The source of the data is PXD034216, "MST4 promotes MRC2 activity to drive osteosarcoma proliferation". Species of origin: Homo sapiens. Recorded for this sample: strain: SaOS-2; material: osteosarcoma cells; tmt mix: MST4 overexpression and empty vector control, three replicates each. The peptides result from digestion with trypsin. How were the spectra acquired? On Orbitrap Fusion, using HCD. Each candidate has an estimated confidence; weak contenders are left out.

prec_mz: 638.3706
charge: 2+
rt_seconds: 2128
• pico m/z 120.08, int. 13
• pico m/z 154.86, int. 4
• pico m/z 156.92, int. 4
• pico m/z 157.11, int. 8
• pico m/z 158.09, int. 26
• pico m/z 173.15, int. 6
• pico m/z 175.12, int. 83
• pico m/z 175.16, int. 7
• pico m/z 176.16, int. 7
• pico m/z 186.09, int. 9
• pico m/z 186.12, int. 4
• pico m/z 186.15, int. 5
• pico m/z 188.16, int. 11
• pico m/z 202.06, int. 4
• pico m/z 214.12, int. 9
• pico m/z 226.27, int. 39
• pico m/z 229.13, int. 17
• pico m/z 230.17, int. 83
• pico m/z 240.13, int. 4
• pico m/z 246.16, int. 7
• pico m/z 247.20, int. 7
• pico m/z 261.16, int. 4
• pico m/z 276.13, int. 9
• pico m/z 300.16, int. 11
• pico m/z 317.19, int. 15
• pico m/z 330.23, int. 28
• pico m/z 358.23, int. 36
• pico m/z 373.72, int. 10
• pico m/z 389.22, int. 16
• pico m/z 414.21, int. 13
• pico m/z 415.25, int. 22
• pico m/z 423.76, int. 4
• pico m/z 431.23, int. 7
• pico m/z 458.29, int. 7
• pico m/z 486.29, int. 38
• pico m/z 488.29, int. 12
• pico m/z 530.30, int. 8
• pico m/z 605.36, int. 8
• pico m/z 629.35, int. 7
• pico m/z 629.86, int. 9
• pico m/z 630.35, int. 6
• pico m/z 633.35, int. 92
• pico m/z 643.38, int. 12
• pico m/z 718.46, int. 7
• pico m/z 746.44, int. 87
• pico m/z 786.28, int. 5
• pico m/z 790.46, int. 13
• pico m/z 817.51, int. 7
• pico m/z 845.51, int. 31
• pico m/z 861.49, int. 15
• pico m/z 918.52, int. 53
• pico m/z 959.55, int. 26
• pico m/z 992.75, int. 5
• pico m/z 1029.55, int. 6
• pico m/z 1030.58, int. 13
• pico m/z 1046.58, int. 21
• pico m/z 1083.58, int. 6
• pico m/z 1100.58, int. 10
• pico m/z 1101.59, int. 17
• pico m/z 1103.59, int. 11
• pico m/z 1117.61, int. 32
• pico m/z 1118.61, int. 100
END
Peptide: [+229.1629]-QGAFLVNAAR [0.99]
Modified residues: a TMT 6/10/11-plex tag on the N-terminus
Monoisotopic mass: 1274.7298 Da
Precursor mass error: -2.5 ppm
Share of listed intensity explained: 70%
Backbone bonds with an ion: 9 of 9
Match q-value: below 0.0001
Protein: C-terminal-binding protein 2 (CTBP2, P56545)
Species: Homo sapiens
Measured neutral mass: 1274.727 Da
Order not shown by the fragments: none
Peak assignments: 175.12 -> y1, 246.16 -> y2, 317.19 -> y3, 431.23 -> y4, 530.30 -> y5, 643.38 -> y6, 790.46 -> y7, 861.49 -> y8, 918.52 -> y9, 358.23 -> b1, 415.25 -> b2, 486.29 -> b3, 633.35 -> b4, 746.44 -> b5, 845.51 -> b6, 959.55 -> b7, 1030.58 -> b8, 157.11 -> y1-18, 158.09 -> y1-17, 229.13 -> y2-17, 300.16 -> y3-17, 414.21 -> y4-17, 330.23 -> a1, 458.29 -> a3, 605.36 -> a4, 817.51 -> a6, 629.86 -> parent-17^2, 186.09 -> internal-NA, 186.12 -> internal-VN-28, 214.12 -> internal-VN, 261.16 -> internal-FL, 276.13 -> internal-GAF, 389.22 -> internal-GAFL, 120.08 -> imm. F, 230.17 -> tag ion